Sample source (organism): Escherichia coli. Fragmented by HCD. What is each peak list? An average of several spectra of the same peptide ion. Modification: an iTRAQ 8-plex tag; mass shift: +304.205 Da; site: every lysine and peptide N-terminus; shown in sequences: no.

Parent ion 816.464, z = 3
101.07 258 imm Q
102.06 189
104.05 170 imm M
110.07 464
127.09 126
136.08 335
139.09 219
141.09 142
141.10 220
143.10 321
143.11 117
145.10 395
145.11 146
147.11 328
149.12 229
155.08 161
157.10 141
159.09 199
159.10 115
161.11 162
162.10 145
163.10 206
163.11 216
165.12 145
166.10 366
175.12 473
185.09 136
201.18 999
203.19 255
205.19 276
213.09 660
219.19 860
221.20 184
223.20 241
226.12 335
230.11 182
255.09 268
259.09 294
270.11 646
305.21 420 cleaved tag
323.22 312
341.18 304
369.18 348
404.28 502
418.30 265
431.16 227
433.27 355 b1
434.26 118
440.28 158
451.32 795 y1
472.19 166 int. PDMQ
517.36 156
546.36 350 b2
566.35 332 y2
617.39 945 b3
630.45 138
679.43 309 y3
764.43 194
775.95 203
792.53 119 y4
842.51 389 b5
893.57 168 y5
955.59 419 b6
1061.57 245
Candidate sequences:
1. QLAPQLPDMQQTLLDK: high
Elemental formula: C94[13C]14H183N27[15N]2O32S | Explained intensity: 27% | Backbone bonds with an ion: 10 of 15 | Protein match: L-ribulose-5-phosphate 4-epimerase AraD (araD, P08203) | Residues: 202-217 | Order not shown by the fragments: P4-Q5, P7-Q11